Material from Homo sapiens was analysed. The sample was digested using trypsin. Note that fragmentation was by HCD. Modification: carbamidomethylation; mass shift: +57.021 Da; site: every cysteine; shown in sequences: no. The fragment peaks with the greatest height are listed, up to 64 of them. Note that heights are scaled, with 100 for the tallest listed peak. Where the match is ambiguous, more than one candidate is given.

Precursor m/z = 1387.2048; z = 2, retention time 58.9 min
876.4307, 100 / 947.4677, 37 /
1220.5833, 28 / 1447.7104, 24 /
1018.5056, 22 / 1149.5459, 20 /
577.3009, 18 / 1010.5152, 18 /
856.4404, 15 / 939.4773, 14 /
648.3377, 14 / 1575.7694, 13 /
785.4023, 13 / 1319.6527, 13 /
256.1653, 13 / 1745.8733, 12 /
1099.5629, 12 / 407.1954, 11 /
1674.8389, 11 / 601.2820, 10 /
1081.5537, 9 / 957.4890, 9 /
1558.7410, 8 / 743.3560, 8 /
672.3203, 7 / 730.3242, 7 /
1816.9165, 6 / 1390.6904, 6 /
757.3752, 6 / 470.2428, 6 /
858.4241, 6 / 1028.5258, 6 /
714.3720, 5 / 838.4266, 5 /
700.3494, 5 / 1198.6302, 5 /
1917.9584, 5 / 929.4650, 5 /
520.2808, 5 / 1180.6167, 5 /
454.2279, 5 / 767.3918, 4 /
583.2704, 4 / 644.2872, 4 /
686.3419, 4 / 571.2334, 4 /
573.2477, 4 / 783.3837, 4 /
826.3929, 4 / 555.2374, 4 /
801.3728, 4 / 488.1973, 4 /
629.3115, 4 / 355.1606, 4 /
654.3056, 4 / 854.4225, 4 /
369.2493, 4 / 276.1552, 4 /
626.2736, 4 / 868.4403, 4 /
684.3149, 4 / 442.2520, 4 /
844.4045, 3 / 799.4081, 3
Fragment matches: y2+ (276.1552), y3+ (407.1954), y4+ (520.2808), y5+ (577.3009), y6+ (648.3377), y8+ (876.4307), y9+ (947.4677), y10+ (1018.5056), y11+ (1149.5459), y12+ (1220.5833), y13+ (1319.6527), y14+ (1390.6904), y15+ (1447.7104), y16+ (1575.7694), y17+ (1674.8389), y18+ (1745.8733), y19+ (1816.9165), y20+ (1917.9584), b3+ (256.1653), b4+ (369.2493), b7+ (714.3720), b8+ (785.4023), b9+ (856.4404), b10+ (957.4890), b11+ (1028.5258), b12+ (1099.5629), b13+ (1198.6302), y8-H2O+ (858.4241), y9-H2O+ (929.4650), y16-NH3+ (1558.7410), b8-H2O+ (767.3918), b9-H2O+ (838.4266), b10-H2O+ (939.4773), b11-H2O+ (1010.5152), b12-H2O+ (1081.5537), b13-H2O+ (1180.6167), PMAGL internal (470.2428), PMAGLM internal (601.2820)
Sequence: GVVISEEAATAAVQGAVAMAAPMAGLMEK
Est. probability: 0.99
Close rivals: none close
Molecular formula: C118H201N31O39S3; Theoretical neutral mass: 2772.3860 Da; Error: +3.3 ppm; Matched intensity: 82%; Bond coverage: 22 of 28; From protein: (E3-independent) E2 ubiquitin-conjugating enzyme (UBE2O, Q9C0C9); Location: 773-801; Stretches of unproven order: G1-V3, S5-E7, P22-M23, E28-K29